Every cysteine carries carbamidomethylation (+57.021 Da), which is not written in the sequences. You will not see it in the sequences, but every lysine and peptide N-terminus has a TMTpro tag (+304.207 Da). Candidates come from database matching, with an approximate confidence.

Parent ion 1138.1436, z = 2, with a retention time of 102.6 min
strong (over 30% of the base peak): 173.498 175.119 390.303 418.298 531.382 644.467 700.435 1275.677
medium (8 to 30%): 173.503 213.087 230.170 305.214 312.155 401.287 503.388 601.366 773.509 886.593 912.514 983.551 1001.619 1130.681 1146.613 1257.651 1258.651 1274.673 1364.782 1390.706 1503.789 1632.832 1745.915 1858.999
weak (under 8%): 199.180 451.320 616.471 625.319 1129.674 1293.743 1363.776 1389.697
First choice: LLLELDQYAPDVAELIR 0.99
PTMs: only the fixed ones; Formula: C98[13C]7H172N22[15N]2O31; Calculated mass: 2274.2796 Da; Bond coverage: 13 of 16; Protein match: GPI-anchor transamidase component PIGU (Pigu, Q8CHJ1); Residues: 112-128; Precursor neutral mass: 2274.273 Da
Annotated peaks:
- 175.119: y1+
- 401.287: y3+
- 601.366: y5+
- 700.435: y6+
- 912.514: y8+
- 983.551: y9+
- 1146.613: y10+
- 1274.673: y11+
- 1389.697: y12+
- 418.298: b1+
- 531.382: b2+
- 644.467: b3+
- 773.509: b4+
- 886.593: b5+
- 1001.619: b6+
- 1129.674: b7+
- 1363.776: b9+
- 1257.651: y11-NH3+
- 390.303: a1+
- 503.388: a2+
- 616.471: a3+
- 213.087: internal PD
- 312.155: internal PDV
- 625.319: internal PDVAEL
- 305.214: intact tag
- 1130.681: b7+ M+1
- 1258.651: y11-NH3+ M+1
- 1275.677: y11+ M+1
- 1390.706: y12+ M+1

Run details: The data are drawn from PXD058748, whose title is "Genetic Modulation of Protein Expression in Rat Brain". The origin of the sample is Rattus norvegicus. Recorded for this sample: material: whole brain. The enzyme used for digestion was trypsin. Mass spectrometer: Orbitrap Fusion. Fragmentation method: HCD.